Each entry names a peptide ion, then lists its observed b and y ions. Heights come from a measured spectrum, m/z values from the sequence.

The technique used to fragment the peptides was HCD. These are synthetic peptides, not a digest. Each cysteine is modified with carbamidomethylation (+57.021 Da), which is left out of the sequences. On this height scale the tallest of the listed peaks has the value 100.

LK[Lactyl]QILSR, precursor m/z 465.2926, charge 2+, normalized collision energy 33
175.119,"19" y1
262.151,"2" y2
314.207,"17" b2
375.235,"10" y3
408.751,"11" y6++
442.266,"5" b3
488.319,"25" y4
555.350,"1" b4
616.378,"100" y5
816.494,"39" y6

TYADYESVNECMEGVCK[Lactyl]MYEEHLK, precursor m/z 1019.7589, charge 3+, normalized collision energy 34
147.113,"12" y1
260.197,"13" y2
265.118,"100" b2
336.155,"17" b3
397.256,"29" y3
451.182,"27" b4
526.298,"37" y4
614.246,"5" b5
655.341,"30" y5
743.288,"4" b6
818.404,"45" y6
949.445,"47" y7
1149.561,"24" y8
1172.474,"3" b10
1465.681,"13" y11

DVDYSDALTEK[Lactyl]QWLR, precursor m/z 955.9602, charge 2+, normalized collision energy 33
175.119,"31" y1
215.103,"40" b2
288.203,"15" y2
330.130,"58" b3
474.282,"21" y3
493.193,"6" b4
580.225,"3" b5
602.341,"20" y4
695.252,"2" b6
766.289,"7" b7
802.457,"34" y5
879.373,"2" b8
931.500,"32" y6
980.421,"2" b9
1032.547,"100" y7
1145.631,"55" y8
1216.668,"34" y9
1331.695,"32" y10
1418.727,"50" y11
1581.791,"9" y12
1696.818,"5" y13

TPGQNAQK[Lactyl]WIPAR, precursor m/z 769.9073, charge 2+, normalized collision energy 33
175.119,"17" y1
199.108,"9" b2
246.156,"5" y2
256.129,"6" b3
343.209,"100" y3
384.188,"8" b4
456.293,"28" y4
498.231,"5" b5
569.268,"2" b6
642.372,"29" y5
697.326,"3" b7
719.383,"21" y12++
842.488,"28" y6
897.442,"3" b8
970.547,"26" y7
1041.584,"32" y8
1083.522,"6" b9
1155.627,"42" y9
1196.606,"18" b10
1283.686,"11" y10
1340.707,"36" y11
1437.760,"3" y12

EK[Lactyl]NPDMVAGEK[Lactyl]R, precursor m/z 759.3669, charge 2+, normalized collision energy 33
175.119,"34" y1
330.166,"22" b2
375.235,"14" y2
444.209,"11" b3
504.278,"2" y3
537.766,"6" y9++
561.299,"22" y4
632.336,"49" y5
731.405,"27" y6
862.445,"30" y7
977.472,"15" y8
1074.525,"100" y9
1188.568,"39" y10

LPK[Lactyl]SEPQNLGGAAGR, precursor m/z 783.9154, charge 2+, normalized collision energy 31
175.119,"11" y1
211.144,"7" b2
232.140,"8" y2
301.174,"1" y7++
303.178,"7" y3
374.215,"1" y4
411.260,"42" b3
431.236,"8" y5
470.752,"10" y10++
488.258,"18" y6
498.292,"11" b4
578.789,"2" y12++
601.342,"6" y7
627.335,"15" b5
678.847,"3" y13++
715.385,"2" y8
724.388,"1" b6
727.373,"66" y14++
843.443,"4" y9
852.446,"1" b7
940.496,"100" y10
1069.538,"21" y11
1079.573,"2" b9
1156.571,"51" y12
1193.616,"2" b11
1335.690,"1" b13
1356.687,"16" y13
1392.712,"1" b14
1453.739,"1" y14

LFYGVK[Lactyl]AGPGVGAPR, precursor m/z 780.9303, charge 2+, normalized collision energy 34
175.119,"27" y1
261.160,"53" b2
272.172,"17" y2
343.209,"14" y3
400.230,"21" y4
481.245,"10" b4
491.277,"3" y10++
499.299,"6" y5
580.313,"2" b5
581.319,"3" b11++
653.373,"35" y7
710.394,"80" y8
781.432,"100" y9
981.548,"61" y10
1080.616,"8" y11
1137.637,"30" y12
1300.701,"8" y13

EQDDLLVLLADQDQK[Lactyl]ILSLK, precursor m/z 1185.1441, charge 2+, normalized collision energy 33
147.113,"34" y1
258.108,"33" b2
260.197,"24" y2
347.229,"71" y3
460.313,"63" y4
488.162,"18" b4
573.397,"33" y5
601.246,"43" b5
714.330,"50" b6
773.513,"34" y6
813.399,"44" b7
901.572,"33" y7
1016.599,"25" y8
1144.657,"30" y9
1259.684,"56" y10
1330.721,"100" y11
1443.805,"98" y12
1556.889,"85" y13
1655.958,"30" y14

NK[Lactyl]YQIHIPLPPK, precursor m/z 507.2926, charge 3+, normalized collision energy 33
147.113,"9" y1
171.113,"4" y3++
244.166,"26" y2
276.181,"3" y5++
315.166,"20" b2
341.218,"100" y3
360.190,"1" b5++
401.253,"2" y7++
428.719,"10" b6++
454.302,"2" y4
457.795,"2" y8++
478.230,"2" b3
485.261,"5" b7++
521.824,"1" y9++
533.788,"1" b8++
551.355,"24" y5
603.356,"9" y10++
606.288,"5" b4
664.439,"6" y6
719.372,"6" b5
801.498,"7" y7
856.431,"4" b6
914.582,"4" y8
969.515,"5" b7
1179.652,"2" b9

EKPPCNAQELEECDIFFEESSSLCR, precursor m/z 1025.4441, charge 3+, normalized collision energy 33
175.119,"21" y1
258.145,"8" b2
335.150,"14" y2
448.234,"7" y3
535.266,"15" y4
622.298,"28" y5
631.280,"3" y10++
709.330,"49" y6
726.324,"4" b6
838.372,"62" y7
907.390,"8" b15++
925.420,"10" b8
967.415,"69" y8
1054.459,"14" b17++
1054.462,"14" b9
1114.483,"98" y9
1167.546,"12" b10
1261.552,"100" y10
1296.589,"15" b11
1374.636,"15" y11
1425.631,"5" b12
1489.663,"10" y12
1649.693,"5" y13
1778.736,"4" y14

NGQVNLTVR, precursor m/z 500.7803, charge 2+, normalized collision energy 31
172.072,"100" b2
175.119,"25" y1
301.685,"1" y5++
375.235,"2" y3
399.199,"6" b4
415.248,"2" y7++
488.319,"1" y4
602.362,"35" y5
727.373,"7" b7
826.442,"1" b8
829.489,"63" y7
886.510,"1" y8

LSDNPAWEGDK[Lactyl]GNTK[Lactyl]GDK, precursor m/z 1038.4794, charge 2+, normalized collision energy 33
147.113,"9" y1
201.123,"10" b2
319.161,"30" y3
430.193,"24" b4
519.277,"21" y4
598.283,"15" b6
620.325,"23" y5
734.368,"21" y6
791.389,"41" y7
991.505,"37" y8
1163.554,"100" y10
1292.596,"58" y11
1478.676,"40" y12
1646.766,"18" y14